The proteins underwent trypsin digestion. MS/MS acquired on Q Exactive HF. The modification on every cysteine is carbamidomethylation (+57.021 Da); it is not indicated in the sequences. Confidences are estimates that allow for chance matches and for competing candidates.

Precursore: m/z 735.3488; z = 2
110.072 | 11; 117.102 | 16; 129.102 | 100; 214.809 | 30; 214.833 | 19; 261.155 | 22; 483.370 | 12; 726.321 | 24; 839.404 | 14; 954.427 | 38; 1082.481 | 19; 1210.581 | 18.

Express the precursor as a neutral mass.
M = (m/z − 1.00728) × 2 = 1468.683 Da.

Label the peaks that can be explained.
y1-H2O 129.102, y2 261.155, y7 726.321, y8 839.404, y9 954.427, y10 1082.481, y11 1210.581

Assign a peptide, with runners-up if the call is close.
1. VCKQDLGGGYMNK [confident]

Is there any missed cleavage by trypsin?
1 (after K3).

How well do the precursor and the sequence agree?
Error in ppm: +1.9 (calculated m/z 735.3474).